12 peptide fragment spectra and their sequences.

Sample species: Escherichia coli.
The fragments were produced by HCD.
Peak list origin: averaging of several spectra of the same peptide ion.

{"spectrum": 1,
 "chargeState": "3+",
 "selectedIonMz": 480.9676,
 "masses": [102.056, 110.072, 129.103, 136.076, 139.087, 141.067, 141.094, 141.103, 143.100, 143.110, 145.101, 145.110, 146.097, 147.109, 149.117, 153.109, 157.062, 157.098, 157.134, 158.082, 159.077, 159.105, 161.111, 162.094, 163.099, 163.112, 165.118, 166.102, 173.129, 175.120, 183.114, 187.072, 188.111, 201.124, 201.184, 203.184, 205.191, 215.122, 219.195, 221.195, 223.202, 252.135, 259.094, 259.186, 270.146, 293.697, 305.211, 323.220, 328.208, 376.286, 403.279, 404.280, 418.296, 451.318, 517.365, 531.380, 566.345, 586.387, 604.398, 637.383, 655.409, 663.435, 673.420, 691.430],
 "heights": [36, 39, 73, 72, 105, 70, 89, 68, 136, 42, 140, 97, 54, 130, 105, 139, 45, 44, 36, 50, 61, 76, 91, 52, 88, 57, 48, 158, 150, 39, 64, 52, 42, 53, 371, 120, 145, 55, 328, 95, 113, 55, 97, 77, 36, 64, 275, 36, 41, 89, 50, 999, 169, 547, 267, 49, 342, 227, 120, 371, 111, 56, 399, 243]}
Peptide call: [+304.2054]-VLSSIADK[+304.2054] [0.99]
Elemental formula: C50[13C]14H113N15[15N]2O19
Ions assigned:
451.32  y1
566.35  y2
637.38  y3
404.28  b1
517.37  b2
604.40  b3
691.43  b4
586.39  b3-H2O
673.42  b4-H2O
376.29  a1
663.44  a4
159.08  int. AD-CO
173.13  int. LS-CO
183.11  int. LS-H2O
187.07  int. AD
201.12  int. LS
305.21  cleaved tag

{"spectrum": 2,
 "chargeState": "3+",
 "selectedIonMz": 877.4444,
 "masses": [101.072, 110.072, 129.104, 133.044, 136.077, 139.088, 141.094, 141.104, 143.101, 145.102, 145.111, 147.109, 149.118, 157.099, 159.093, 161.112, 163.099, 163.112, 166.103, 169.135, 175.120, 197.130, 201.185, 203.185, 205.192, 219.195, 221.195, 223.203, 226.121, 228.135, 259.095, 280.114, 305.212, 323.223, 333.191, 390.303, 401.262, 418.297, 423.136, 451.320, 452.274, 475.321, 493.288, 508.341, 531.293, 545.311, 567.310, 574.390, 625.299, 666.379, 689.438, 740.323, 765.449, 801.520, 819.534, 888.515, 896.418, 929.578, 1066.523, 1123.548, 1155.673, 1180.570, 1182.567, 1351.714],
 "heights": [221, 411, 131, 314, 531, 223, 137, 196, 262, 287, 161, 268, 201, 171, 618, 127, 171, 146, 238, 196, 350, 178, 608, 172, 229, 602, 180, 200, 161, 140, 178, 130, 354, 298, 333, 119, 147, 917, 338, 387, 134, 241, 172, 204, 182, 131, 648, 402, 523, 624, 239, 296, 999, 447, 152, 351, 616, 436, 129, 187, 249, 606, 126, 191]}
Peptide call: [+304.2054]-LGVNIQC[+57.0215]FDVGGGLGVDYEGTR [0.99]
Elemental formula: C107[13C]7H180N31[15N]O37S
Ions assigned:
175.12  y1
333.19  y3
625.30  y5
740.32  y6
896.42  y8
1066.52  y10
1123.55  y11
1180.57  y12
418.30  b1
475.32  b2
574.39  b3
801.52  b5
929.58  b6
1351.71  b9
390.30  a1
228.14  int. GGL
423.14  int. C[+57.0215]FD
101.07  imm(Q)
133.04  imm(C(cam))
136.08  imm(Y)
305.21  cleaved tag

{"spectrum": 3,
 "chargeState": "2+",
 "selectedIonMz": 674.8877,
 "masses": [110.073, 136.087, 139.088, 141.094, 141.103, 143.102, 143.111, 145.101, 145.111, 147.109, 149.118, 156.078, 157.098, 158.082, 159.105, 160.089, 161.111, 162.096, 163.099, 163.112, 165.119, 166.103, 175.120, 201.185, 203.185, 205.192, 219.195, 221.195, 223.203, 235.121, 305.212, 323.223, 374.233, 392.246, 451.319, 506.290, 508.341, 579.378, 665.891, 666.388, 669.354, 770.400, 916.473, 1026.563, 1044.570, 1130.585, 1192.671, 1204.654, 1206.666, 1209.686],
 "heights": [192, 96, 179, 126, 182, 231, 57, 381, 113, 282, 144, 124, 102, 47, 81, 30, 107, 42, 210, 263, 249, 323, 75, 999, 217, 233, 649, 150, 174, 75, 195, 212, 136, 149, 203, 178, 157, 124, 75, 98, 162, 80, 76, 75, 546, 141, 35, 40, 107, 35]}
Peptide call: [+304.2054]-SNYTAGK[+304.2054] [0.90]
Elemental formula: C45[13C]14H97N15[15N]2O18
Ions assigned:
451.32  y1
508.34  y2
579.38  y3
392.25  b1
506.29  b2
669.35  b3
770.40  b4
665.89  p-H2O(2+)
305.21  cleaved tag
666.39  p-H2O(2+) M+1

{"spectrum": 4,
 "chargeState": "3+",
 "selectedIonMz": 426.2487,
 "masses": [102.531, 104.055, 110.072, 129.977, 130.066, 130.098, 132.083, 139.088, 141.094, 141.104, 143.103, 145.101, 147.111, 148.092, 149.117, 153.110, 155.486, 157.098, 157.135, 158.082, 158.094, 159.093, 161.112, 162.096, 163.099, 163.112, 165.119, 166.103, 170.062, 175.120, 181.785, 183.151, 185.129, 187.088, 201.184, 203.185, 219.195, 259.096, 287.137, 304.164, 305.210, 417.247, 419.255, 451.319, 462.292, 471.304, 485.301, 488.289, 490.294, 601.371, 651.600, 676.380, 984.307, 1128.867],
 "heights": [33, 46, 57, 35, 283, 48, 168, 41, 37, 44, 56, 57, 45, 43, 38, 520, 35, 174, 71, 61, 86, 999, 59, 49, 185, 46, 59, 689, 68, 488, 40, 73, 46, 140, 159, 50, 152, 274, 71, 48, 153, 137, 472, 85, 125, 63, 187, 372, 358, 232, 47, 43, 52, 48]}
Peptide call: [+304.2054]-NAWLALER [0.99]
Elemental formula: C51[13C]7H93N16[15N]O15
Ions assigned:
175.12  y1
304.16  y2
417.25  y3
488.29  y4
601.37  y5
419.26  b1
490.29  b2
676.38  b3
158.09  y1-NH3
287.14  y2-NH3
462.29  a2
157.14  int. LA-CO
185.13  int. LA
159.09  imm(W)
305.21  cleaved tag

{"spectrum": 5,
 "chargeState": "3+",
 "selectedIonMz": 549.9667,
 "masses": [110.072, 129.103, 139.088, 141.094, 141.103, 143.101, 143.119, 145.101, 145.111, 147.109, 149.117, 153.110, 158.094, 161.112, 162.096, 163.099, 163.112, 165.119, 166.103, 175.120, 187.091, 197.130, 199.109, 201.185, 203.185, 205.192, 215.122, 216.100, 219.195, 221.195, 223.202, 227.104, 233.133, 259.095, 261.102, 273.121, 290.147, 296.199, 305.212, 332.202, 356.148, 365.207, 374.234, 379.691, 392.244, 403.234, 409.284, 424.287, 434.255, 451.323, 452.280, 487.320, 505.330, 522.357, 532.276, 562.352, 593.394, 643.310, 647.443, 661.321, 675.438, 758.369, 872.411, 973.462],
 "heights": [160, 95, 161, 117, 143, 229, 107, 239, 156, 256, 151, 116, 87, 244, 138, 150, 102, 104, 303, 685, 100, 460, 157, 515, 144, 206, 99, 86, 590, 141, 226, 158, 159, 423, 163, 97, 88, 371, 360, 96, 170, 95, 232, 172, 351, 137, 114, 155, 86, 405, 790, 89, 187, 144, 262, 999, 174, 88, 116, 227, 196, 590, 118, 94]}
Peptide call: [+304.2054]-SLGITNPEEIDR [0.99]
Elemental formula: C63[13C]7H118N19[15N]O25
Ions assigned:
175.12  y1
290.15  y2
403.23  y3
532.28  y4
661.32  y5
758.37  y6
379.69  y6(2+)
872.41  y7
973.46  y8
392.24  b1
505.33  b2
562.35  b3
675.44  b4
158.09  y1-NH3
273.12  y2-NH3
643.31  y5-H2O
487.32  b2-H2O
647.44  a4
356.15  int. PEE
305.21  cleaved tag

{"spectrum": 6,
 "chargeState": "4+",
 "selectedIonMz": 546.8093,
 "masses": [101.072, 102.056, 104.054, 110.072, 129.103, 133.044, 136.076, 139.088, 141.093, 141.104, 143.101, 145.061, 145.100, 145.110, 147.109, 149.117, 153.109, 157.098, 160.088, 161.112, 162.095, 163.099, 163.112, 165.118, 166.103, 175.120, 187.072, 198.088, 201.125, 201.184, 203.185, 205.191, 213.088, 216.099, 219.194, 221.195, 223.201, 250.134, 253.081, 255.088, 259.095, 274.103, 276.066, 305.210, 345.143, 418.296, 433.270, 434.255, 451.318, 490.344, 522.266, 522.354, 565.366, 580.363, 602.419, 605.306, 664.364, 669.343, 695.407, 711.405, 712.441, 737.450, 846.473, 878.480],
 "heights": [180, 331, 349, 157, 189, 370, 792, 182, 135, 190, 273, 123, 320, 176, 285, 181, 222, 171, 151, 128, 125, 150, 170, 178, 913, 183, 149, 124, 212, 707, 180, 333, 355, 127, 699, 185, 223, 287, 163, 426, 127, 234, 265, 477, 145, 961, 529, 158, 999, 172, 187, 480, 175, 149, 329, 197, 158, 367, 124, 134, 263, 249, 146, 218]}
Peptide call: [+304.2054]-LALC[+57.0215]DIASGEISQAK[+304.2054] [0.90]
Elemental formula: C80[13C]14H162N24[15N]2O30S
Ions assigned:
451.32  y1
522.35  y2
737.45  y4
418.30  b1
602.42  b3
101.07  imm(Q)
102.06  imm(E)
133.04  imm(C(cam))
305.21  cleaved tag

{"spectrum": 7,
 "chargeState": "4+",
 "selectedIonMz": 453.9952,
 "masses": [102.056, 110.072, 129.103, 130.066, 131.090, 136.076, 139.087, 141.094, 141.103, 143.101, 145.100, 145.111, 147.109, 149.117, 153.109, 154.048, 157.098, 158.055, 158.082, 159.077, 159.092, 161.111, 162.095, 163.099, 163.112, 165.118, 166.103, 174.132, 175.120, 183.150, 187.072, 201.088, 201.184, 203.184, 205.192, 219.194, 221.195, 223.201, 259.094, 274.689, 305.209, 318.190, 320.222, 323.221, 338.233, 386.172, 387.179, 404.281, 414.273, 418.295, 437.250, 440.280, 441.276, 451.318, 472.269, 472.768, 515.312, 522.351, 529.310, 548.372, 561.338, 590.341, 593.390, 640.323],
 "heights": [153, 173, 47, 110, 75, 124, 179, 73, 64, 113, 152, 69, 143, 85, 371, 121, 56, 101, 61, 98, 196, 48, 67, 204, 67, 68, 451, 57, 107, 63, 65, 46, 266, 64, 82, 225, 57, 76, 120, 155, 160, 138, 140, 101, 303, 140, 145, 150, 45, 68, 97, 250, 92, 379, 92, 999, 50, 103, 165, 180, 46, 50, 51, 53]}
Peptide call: [+304.2054]-VEGWEN[+0.9840]AEAAK[+304.2054] [0.90]
Elemental formula: C66[13C]14H125N19[15N]2O26
Ions assigned:
451.32  y1
522.35  y2
593.39  y3
404.28  b1
590.34  b3
515.31  b2-H2O
102.06  imm(E)
159.09  imm(W)
305.21  cleaved tag

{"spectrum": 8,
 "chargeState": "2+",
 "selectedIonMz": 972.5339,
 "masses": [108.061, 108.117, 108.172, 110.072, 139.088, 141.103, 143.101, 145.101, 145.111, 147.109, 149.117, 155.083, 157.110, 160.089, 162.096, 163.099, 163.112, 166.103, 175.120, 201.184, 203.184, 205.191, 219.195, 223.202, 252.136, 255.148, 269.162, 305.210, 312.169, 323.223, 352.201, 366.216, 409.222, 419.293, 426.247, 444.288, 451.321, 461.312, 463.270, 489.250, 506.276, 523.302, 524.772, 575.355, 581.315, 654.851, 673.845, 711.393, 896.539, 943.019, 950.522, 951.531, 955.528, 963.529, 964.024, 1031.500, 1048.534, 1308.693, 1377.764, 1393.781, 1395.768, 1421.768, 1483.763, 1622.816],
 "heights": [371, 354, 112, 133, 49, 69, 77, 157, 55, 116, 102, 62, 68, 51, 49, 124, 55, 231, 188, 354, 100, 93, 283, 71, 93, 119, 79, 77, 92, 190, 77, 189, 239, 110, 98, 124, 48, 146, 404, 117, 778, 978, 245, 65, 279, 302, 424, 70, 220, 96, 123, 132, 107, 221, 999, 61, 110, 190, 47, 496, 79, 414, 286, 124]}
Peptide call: [+304.2054]-RNETNELFIPPGPR [0.99]
Elemental formula: C79[13C]7H138N25[15N]O25
Ions assigned:
175.12  y1
426.25  y4
523.30  y5
896.54  y8
1483.76  y13
461.31  b1
575.36  b2
1048.53  b6
581.32  b7(2+)
1308.69  b8
654.85  b8(2+)
1421.77  b9
711.39  b9(2+)
157.11  y1-H2O
255.15  y2-NH3
312.17  y3-NH3
409.22  y4-NH3
506.28  y5-NH3
1393.78  a9
963.53  p-H2O(2+)
964.02  p-NH3(2+)
155.08  int. PG
252.14  int. PPG
305.21  cleaved tag

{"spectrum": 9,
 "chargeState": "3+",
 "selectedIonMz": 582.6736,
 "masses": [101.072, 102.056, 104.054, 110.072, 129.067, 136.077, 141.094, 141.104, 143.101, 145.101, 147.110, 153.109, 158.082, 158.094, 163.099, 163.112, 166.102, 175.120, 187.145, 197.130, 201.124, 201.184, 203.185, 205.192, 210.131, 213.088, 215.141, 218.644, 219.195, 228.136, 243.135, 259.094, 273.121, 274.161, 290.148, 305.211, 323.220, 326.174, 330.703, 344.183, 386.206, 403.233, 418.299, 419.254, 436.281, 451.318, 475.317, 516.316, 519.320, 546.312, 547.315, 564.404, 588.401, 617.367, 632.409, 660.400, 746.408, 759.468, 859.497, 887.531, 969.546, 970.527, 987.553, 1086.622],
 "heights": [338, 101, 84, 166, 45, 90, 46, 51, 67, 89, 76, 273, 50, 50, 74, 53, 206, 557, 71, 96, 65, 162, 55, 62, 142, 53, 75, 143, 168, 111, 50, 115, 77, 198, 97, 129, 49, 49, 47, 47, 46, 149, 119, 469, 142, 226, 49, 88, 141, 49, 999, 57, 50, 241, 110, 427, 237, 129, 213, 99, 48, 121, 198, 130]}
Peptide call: [+304.2054]-NQIVQLETILDR [0.99]
Elemental formula: C69[13C]7H132N21[15N]O24
Ions assigned:
175.12  y1
290.15  y2
403.23  y3
516.32  y4
617.37  y5
746.41  y6
859.50  y7
987.55  y8
1086.62  y9
419.25  b1
547.32  b2
660.40  b3
759.47  b4
887.53  b5
158.09  y1-NH3
273.12  y2-NH3
386.21  y3-NH3
969.55  y8-H2O
970.53  y8-NH3
519.32  a2
632.41  a3
187.15  int. TI-CO
197.13  int. TI-H2O
215.14  int. TI
228.14  int. VQ
243.14  int. LE
326.17  int. LET-H2O
344.18  int. LET
101.07  imm(Q)
102.06  imm(E)
305.21  cleaved tag

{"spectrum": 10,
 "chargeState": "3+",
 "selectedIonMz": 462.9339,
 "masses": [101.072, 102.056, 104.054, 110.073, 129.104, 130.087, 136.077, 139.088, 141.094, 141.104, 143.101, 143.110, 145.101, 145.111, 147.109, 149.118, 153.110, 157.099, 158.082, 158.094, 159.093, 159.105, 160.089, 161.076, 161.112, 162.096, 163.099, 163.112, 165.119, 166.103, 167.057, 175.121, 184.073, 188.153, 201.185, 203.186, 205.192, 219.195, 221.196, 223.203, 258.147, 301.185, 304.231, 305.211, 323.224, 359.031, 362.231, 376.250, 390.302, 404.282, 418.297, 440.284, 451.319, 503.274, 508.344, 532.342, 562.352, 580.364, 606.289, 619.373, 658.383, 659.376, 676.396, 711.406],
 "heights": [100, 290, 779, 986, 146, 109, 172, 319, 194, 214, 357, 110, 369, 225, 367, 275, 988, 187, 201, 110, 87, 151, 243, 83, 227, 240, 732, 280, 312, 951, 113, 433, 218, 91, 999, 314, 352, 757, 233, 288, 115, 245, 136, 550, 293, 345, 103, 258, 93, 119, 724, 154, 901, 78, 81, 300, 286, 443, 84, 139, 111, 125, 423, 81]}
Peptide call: [+304.2054]-LNSGMEK[+304.2054] [0.99]
Elemental formula: C45[13C]14H103N15[15N]2O18S
Ions assigned:
451.32  y1
580.36  y2
711.41  y3
418.30  b1
532.34  b2
619.37  b3
676.40  b4
562.35  y2-H2O
658.38  b4-H2O
659.38  b4-NH3
390.30  a1
102.06  imm(E)
104.05  imm(M)
305.21  cleaved tag

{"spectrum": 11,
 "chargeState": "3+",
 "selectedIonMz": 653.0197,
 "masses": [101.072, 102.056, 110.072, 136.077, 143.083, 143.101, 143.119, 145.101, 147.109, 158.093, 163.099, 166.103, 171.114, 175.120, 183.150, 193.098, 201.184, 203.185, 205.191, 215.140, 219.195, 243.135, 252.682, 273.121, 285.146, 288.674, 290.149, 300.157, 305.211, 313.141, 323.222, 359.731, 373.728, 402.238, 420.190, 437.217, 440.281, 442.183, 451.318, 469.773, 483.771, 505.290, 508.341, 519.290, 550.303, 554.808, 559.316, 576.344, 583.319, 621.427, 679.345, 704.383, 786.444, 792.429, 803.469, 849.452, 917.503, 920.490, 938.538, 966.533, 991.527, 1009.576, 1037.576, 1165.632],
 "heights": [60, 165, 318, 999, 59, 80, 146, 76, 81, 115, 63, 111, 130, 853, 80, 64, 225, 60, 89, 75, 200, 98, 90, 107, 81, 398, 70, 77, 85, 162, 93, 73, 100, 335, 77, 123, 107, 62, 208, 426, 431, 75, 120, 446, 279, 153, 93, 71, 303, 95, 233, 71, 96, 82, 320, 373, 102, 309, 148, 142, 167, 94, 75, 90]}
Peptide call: [+304.2054]-RDVAGYAAGLELFDR [0.99]
Elemental formula: C80[13C]7H137N24[15N]O26
Ions assigned:
175.12  y1
290.15  y2
437.22  y3
550.30  y4
679.35  y5
792.43  y6
849.45  y7
920.49  y8
991.53  y9
576.34  b2
288.67  b2(2+)
373.73  b4(2+)
803.47  b5
402.24  b5(2+)
966.53  b6
483.77  b6(2+)
1037.58  b7
519.29  b7(2+)
554.81  b8(2+)
1165.63  b9
583.32  b9(2+)
704.38  b11(2+)
158.09  y1-NH3
273.12  y2-NH3
420.19  y3-NH3
559.32  b2-NH3
786.44  b5-NH3
938.54  a6
1009.58  a7
143.08  int. AA
143.12  int. VA-CO
171.11  int. VA
215.14  int. LE-CO
243.14  int. LE
300.16  int. GLE
102.06  imm(E)
136.08  imm(Y)
305.21  cleaved tag

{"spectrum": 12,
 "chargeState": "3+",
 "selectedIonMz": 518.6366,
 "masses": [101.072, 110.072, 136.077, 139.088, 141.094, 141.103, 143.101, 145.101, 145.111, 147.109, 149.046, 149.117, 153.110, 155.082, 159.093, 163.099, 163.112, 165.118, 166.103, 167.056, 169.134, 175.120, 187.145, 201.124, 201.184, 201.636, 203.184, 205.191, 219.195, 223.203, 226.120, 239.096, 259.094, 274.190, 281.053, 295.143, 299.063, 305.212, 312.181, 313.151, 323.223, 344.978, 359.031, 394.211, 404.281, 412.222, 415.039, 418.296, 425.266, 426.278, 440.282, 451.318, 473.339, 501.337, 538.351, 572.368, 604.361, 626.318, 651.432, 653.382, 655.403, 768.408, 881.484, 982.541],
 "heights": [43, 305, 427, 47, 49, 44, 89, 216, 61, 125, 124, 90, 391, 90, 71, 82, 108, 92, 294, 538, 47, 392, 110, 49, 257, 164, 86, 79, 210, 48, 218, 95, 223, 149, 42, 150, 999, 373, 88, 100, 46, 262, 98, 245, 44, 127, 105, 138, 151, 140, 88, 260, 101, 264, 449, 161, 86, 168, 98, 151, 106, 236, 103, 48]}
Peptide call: [+304.2054]-PVATLDDILHR [0.99]
Elemental formula: C62[13C]7H116N19[15N]O20
Ions assigned:
175.12  y1
312.18  y2
425.27  y3
538.35  y4
653.38  y5
768.41  y6
881.48  y7
982.54  y8
501.34  b2
473.34  a2
110.07  imm(H)
305.21  cleaved tag